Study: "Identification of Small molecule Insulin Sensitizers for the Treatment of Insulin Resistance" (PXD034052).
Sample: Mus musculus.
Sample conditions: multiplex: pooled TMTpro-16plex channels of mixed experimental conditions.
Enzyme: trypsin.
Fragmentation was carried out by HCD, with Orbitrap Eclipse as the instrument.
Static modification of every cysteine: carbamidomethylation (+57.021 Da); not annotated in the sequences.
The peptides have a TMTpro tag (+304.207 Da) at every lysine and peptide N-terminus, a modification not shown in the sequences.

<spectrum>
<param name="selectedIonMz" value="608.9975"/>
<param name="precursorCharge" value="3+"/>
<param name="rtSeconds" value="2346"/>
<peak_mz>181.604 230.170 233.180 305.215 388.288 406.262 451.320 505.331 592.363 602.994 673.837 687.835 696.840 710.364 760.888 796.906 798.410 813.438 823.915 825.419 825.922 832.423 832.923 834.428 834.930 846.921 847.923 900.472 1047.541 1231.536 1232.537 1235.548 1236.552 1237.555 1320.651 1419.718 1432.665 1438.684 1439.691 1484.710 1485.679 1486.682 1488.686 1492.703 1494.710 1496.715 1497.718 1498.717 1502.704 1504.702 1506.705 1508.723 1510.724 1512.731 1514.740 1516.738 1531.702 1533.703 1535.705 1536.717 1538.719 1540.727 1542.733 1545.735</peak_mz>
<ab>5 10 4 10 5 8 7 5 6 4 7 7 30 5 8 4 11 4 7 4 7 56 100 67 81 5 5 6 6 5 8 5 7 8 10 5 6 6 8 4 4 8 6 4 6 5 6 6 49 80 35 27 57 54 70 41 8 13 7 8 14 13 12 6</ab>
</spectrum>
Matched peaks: intact tag 305.215, b_1+ 406.262, y_1+ 451.320, b_2+ 505.331, b_3+ 592.363, precursor-H2O+++ 602.994, y_9++ 710.364, y_4+ 813.438, y_5+ 900.472, y_6+ 1047.541, y_8+ 1320.651, y_9+ 1419.718
Top hit: TVSWFSPNEK and a sodium ion in place of a proton (+21.982 Da), position not fixed by the fragments
Estimated confidence: tentative, 40%
Precursor neutral mass: 1823.971 Da